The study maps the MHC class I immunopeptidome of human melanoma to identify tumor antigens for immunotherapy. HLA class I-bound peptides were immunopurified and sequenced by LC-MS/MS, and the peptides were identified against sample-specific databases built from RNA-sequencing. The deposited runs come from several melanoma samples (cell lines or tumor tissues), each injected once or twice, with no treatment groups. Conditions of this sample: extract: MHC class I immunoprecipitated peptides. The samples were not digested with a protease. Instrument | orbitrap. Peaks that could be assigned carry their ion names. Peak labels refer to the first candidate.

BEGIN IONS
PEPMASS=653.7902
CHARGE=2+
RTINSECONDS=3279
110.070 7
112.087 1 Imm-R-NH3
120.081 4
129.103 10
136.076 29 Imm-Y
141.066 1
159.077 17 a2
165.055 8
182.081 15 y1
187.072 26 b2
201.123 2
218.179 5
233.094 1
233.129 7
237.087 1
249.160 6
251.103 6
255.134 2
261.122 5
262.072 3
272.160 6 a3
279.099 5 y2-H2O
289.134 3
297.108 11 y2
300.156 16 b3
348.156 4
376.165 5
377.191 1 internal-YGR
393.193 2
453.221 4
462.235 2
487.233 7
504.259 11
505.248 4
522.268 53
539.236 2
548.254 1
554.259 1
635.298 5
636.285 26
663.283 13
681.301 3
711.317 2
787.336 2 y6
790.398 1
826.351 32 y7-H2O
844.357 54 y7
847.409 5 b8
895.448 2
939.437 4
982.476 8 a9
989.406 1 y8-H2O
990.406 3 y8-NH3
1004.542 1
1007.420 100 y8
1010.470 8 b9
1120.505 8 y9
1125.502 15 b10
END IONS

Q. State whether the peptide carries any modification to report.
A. No.

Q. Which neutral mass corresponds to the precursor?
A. Mass (neutral) 1305.566 Da, computed as (m/z − 1.00728) × 2.

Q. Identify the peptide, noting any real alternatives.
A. DAIYGRNGYDY [99%]